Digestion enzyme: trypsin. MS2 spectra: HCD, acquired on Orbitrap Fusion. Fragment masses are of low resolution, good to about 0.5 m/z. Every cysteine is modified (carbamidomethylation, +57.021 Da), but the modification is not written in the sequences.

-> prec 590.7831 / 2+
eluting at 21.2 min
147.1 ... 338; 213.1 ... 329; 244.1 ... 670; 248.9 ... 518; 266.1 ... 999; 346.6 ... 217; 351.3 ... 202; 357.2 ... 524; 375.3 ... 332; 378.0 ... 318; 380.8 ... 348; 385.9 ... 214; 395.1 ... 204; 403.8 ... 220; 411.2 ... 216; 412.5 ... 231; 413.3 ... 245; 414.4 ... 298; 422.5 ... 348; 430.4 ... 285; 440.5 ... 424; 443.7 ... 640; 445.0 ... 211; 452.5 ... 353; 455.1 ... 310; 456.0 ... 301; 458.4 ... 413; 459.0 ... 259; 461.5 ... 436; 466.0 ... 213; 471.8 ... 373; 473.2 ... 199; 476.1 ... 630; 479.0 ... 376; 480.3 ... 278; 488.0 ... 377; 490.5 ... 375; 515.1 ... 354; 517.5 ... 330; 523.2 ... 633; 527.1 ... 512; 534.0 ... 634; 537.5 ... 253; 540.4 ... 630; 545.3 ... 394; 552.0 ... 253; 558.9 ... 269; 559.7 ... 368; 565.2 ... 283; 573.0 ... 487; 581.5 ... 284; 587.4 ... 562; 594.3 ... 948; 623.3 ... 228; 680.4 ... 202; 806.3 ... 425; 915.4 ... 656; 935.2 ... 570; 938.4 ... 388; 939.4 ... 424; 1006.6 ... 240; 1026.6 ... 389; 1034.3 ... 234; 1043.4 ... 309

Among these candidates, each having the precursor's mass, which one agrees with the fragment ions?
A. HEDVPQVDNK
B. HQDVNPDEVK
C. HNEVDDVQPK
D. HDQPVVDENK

Candidate B, HQDVNPDEVK.

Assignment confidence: 99%
Peak assignments: y1 147.1, b2 266.1, y6^2 351.3, y3 375.3, b7^2 403.8, y8^2 458.4, y4-NH3 473.2, b4 480.3, precursor-H2O^2 581.5, y5 587.4, b5 594.3, b7 806.3, y8 915.4, b9 1034.3, y9 1043.4